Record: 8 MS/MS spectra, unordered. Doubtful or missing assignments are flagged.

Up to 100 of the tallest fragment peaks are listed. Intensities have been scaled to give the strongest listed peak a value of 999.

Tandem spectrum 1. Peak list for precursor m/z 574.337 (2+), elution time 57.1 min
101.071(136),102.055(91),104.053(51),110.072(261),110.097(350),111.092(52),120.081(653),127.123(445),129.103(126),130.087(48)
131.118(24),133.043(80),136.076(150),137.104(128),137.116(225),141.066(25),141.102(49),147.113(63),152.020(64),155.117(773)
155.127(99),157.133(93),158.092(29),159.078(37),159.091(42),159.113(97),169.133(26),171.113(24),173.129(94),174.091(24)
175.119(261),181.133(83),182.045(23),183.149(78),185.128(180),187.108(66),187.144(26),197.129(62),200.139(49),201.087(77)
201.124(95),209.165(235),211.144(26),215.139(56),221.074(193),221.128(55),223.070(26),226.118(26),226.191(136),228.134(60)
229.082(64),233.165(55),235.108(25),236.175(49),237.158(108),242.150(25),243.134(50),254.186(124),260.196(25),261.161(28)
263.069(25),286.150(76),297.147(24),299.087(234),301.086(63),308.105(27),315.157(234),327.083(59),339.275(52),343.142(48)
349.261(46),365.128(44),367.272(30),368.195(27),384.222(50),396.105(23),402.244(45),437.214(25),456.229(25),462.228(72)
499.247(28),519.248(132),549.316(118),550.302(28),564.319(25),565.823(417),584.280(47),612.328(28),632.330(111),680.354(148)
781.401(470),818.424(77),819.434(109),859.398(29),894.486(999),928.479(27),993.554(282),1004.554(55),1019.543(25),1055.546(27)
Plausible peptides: {"(+26)-KVITMFVQR": 0.90}
Protein: X-ray repair cross-complementing protein 5 (XRCC5, P13010) | Species: Homo sapiens | Residues whose order the peaks leave open: V7-Q8
What each peak is: y1 at 175.12; y3 at 402.24; y4 at 549.32; y5 at 680.35; y6 at 781.40; y7 at 894.49; y8 at 993.55; b1 at 155.12; b2 at 254.19; b3 at 367.27; y1-17 at 158.09; y2-17 at 286.15; b2-18 at 236.18; b2-17 at 237.16; b3-18 at 349.26; a1 at 127.12; a2 at 226.19; a3 at 339.28; precursor-17(2+) at 565.82; int IT-28 at 187.14; int IT-18 at 197.13; int VQ-28 at 200.14; int IT at 215.14; int VQ at 228.13; imm Q at 101.07; imm M at 104.05; imm F at 120.08

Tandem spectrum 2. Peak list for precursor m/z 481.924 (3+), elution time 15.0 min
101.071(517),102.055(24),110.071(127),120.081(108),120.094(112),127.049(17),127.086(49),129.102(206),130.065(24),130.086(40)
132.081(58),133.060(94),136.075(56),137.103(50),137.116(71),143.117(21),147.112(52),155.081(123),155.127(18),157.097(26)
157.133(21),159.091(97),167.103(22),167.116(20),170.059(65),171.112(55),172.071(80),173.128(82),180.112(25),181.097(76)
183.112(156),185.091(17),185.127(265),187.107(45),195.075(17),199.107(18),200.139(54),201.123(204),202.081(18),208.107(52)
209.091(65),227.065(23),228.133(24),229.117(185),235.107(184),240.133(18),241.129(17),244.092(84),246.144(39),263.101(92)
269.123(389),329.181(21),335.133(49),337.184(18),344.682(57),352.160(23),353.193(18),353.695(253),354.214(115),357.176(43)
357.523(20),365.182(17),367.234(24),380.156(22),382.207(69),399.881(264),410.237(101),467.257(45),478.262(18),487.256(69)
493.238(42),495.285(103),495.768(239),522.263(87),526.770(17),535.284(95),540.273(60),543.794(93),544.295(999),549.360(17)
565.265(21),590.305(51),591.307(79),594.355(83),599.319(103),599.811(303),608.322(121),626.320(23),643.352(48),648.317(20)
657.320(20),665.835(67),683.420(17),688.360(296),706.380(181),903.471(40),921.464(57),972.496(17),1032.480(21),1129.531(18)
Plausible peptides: {"LDQPGNLPGSNR(+10)R(+10)": 0.99}
Protein: Proliferation marker protein Ki-67 (MKI67, P46013) | Species: Homo sapiens | Residues whose order the peaks leave open: P8-R12
What each peak is: y1 at 185.13; y6 at 706.38; y6(2+) at 353.70; y7(2+) at 410.24; y8(2+) at 467.26; y9(2+) at 495.77; y10(2+) at 544.30; y11(2+) at 608.32; y12(2+) at 665.84; b2 at 229.12; b3 at 357.18; y1-18 at 167.12; y4-17 at 535.28; y9-17(2+) at 487.26; y11-18(2+) at 599.32; y11-17(2+) at 599.81; y12-17(2+) at 657.32; b5-18 at 493.24; a2 at 201.12; a3 at 329.18; int PGN at 269.12; int PGNL at 382.21; int PGSNR(+10) at 522.26; imm Q at 101.07

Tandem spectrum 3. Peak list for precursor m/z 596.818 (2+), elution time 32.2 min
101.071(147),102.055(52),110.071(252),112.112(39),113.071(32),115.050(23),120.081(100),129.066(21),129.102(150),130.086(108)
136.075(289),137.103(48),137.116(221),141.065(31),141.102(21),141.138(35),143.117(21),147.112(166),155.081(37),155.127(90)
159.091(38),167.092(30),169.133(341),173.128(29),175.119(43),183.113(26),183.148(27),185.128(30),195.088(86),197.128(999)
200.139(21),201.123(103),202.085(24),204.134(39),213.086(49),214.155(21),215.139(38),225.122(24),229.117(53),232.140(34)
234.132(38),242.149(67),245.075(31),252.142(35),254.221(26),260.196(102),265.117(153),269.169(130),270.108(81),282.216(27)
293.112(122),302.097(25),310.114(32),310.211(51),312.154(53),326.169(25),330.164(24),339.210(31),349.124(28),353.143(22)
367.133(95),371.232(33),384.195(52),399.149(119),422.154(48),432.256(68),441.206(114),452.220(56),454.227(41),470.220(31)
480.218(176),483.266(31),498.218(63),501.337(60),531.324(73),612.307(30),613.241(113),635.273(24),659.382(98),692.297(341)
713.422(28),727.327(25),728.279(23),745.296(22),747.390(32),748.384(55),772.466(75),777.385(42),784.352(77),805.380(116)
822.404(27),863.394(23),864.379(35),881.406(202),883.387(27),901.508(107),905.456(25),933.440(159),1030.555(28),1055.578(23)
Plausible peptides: {"HGD(cam)LPDIQIK": 0.65, "(cam)-HGDLPDIQIK": 0.05}
Same sequence; the site is what is uncertain.
What each peak is for the leading candidate: y1 at 147.11; y2 at 260.20; y4 at 501.34; y6 at 713.42; y9 at 1055.58; b2 at 195.09; b3 at 367.13; b4 at 480.22; b6 at 692.30; b7 at 805.38; b8 at 933.44; y1-18 at 129.10; y1-17 at 130.09; y3-17 at 371.23; b3-18 at 349.12; a2 at 167.09; a7 at 777.39; int LPD at 326.17; int PDIQ at 454.23; int D(cam)LPD at 498.22; imm Q at 101.07; imm H at 110.07

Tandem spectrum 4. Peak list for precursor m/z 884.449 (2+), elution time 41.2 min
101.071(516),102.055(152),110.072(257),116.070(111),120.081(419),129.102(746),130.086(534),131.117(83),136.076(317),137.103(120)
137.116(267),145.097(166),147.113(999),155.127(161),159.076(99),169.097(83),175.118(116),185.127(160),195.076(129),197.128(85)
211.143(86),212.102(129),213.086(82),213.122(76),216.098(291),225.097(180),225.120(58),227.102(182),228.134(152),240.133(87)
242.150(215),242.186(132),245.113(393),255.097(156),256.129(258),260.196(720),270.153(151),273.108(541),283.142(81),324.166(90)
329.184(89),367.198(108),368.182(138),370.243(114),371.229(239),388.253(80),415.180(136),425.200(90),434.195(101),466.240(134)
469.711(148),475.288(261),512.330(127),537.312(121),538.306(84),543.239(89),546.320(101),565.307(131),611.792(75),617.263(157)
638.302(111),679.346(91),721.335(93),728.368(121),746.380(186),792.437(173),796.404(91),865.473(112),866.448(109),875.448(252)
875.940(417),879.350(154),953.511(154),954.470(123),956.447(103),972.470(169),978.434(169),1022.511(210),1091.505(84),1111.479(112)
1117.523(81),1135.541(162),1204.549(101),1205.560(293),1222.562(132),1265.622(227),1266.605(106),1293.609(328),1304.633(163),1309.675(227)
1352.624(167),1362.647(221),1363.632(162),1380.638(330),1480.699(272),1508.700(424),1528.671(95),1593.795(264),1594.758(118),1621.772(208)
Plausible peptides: {"E(me)ELGFRPEYSASQLK": 0.45, "EE(me)LGFRPEYSASQLK": 0.45}
Same sequence; the site is what is uncertain.
Protein: Poly [ADP-ribose] polymerase 1 (PARP1, P09874) | Species: Homo sapiens
What each peak is for the leading candidate: y1 at 147.11; y2 at 260.20; y3 at 388.25; y4 at 475.29; y5 at 546.32; y7 at 796.40; y9 at 1022.51; b2 at 273.11; b6 at 746.38; b8 at 972.47; b9 at 1135.54; b10 at 1222.56; b10(2+) at 611.79; b11 at 1293.61; b12 at 1380.64; b13 at 1508.70; b14 at 1621.77; y1-18 at 129.10; y1-17 at 130.09; y2-18 at 242.19; y3-18 at 370.24; y3-17 at 371.23; b2-18 at 255.10; b3-18 at 368.18; b4-18 at 425.20; b6-18 at 728.37; b8-18 at 954.47; b9-18 at 1117.52; b10-18 at 1204.55; b10-17 at 1205.56; b11-18(2+) at 638.30; b12-18 at 1362.65; b12-17 at 1363.63; a1 at 116.07; a2 at 245.11; a13 at 1480.70; a14 at 1593.80; precursor-18(2+) at 875.45; precursor-17(2+) at 875.94; int SA at 159.08; int SQ at 216.10; int PE at 227.10; int QL at 242.15; int SQL at 329.18; imm Q at 101.07; imm E at 102.06; imm F at 120.08; imm Y at 136.08

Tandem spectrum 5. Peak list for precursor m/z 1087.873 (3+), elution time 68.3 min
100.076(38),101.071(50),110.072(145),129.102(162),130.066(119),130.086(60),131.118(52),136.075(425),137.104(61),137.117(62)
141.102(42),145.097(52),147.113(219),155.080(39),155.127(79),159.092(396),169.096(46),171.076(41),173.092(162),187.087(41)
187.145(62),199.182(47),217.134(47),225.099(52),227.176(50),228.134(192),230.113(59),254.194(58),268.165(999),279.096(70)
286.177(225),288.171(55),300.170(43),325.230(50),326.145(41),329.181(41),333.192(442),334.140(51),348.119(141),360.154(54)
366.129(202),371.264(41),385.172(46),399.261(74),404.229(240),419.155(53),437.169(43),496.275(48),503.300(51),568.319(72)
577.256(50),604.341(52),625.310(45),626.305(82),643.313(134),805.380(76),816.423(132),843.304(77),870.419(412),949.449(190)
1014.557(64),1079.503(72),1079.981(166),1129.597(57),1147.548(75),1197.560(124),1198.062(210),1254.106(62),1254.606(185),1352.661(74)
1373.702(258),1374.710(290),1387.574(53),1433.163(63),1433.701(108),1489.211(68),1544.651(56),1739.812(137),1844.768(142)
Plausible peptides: {"ATILC(cam)TSYVQFK(+8)EDSHPFDLGLYNEAVK(+8)": 0.90}
Protein: Replication protein A 14 kDa subunit (RPA3, P35244) | Species: Homo sapiens | Residues whose order the peaks leave open: A1-T2, C5-H16, P17-F18, L20-Y23, N24-E25
What each peak is: y1 at 155.13; y2 at 254.19; y3 at 325.23; y5 at 568.32; y9 at 1014.56; y10 at 1129.60; y12 at 1373.70; b2 at 173.09; b3 at 286.18; b4 at 399.26; y1-18 at 137.12; b2-18 at 155.08; b3-18 at 268.17; a2 at 145.10; a4 at 371.26; int PFD at 360.15; imm Q at 101.07; imm H at 110.07; imm Y at 136.08; y12 M+1 at 1374.71

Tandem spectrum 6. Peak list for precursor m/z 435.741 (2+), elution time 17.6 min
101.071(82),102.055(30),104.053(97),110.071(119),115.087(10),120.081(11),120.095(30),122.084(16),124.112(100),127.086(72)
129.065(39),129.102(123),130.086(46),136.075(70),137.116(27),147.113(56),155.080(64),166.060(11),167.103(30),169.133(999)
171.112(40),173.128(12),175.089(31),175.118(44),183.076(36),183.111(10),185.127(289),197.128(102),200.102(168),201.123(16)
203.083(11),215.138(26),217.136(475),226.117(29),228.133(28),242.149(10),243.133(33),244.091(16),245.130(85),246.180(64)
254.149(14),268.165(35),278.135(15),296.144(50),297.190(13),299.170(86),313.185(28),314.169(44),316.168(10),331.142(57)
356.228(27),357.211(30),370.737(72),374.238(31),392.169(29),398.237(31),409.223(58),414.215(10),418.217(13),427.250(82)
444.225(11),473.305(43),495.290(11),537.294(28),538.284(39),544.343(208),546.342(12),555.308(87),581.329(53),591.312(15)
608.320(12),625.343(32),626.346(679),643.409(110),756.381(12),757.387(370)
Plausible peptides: {"IMAQIER(+10)": 0.99}
Residues whose order the peaks leave open: none
What each peak is: y1 at 185.13; y2 at 314.17; y3 at 427.25; y4 at 555.31; y5 at 626.35; y6 at 757.39; b2 at 245.13; b3 at 316.17; b4 at 444.23; y4-18 at 537.29; y4-17 at 538.28; a2 at 217.14; int AQI at 313.19; int MAQ at 331.14; imm Q at 101.07; imm E at 102.06; imm M at 104.05

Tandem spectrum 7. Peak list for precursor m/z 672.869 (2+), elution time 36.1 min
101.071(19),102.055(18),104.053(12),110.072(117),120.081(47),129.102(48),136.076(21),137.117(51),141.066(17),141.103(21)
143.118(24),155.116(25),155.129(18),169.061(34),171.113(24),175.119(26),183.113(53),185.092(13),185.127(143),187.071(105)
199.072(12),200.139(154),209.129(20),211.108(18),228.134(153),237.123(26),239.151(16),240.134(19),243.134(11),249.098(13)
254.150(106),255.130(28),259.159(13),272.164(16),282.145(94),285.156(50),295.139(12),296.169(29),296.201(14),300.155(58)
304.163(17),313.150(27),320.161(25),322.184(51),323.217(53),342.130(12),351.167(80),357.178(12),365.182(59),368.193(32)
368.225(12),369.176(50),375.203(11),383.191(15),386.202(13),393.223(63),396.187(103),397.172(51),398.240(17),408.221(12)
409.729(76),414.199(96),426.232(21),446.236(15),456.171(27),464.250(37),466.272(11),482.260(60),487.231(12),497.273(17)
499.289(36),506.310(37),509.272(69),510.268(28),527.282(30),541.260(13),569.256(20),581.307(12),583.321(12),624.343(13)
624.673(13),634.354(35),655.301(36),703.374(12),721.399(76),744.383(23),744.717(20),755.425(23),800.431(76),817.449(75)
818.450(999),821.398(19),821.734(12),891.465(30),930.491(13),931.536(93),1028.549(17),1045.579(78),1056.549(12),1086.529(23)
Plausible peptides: {"EGLNLPSQLAHR(+10)": 0.99}
Protein: Replication factor C subunit 3 (RFC3, P40938) | Species: Homo sapiens | Residues whose order the peaks leave open: E1-G2, S7-Q8
What each peak is: y1 at 185.13; y2 at 322.18; y3 at 393.22; y4 at 506.31; y6 at 721.40; y7 at 818.45; y7(2+) at 409.73; y8 at 931.54; y8(2+) at 466.27; y9 at 1045.58; b2 at 187.07; b3 at 300.16; b4 at 414.20; b5 at 527.28; y9-17 at 1028.55; b2-18 at 169.06; b3-18 at 282.15; b4-18 at 396.19; b4-17 at 397.17; b5-18 at 509.27; a1 at 102.06; a3 at 272.16; a4 at 386.20; a5 at 499.29; int GL-28 at 143.12; int GL at 171.11; int PS at 185.09; int LN-28 at 200.14; int LN at 228.13; int GLN at 285.16; int PSQ-18 at 295.14; int PSQ at 313.15; int GLNL at 398.24; int LPSQ at 426.23; int PSQLA at 497.27; imm Q at 101.07; imm H at 110.07

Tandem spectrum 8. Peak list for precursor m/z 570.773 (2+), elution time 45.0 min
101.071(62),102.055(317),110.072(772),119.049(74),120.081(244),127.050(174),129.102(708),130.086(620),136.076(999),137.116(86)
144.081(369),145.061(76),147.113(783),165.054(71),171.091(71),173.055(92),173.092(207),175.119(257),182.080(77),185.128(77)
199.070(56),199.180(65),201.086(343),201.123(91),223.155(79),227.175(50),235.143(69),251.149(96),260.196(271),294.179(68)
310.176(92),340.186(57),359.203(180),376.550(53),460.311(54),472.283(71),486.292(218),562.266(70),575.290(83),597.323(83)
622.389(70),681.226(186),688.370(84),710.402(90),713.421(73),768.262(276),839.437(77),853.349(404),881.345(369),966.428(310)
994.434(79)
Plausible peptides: {"GDEELDSLIK, carrying a sodium ion in place of a proton (+21.982 Da) at an undetermined site": 0.90}
What each peak is: y1 at 147.11; y2 at 260.20; y4 at 460.31; y5 at 597.32; y6 at 710.40; y7 at 839.44; b2 at 173.06; b6 at 681.23; b7 at 768.26; b8 at 881.35; b9 at 994.43; y1-18 at 129.10; y1-17 at 130.09; a2 at 145.06; a8 at 853.35; a9 at 966.43; precursor-17(2+) at 562.27; imm E at 102.06

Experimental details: The sample comes from Homo sapiens. Enzyme: trypsin. The instrument in this experiment was Q Exactive; ions were fragmented by HCD.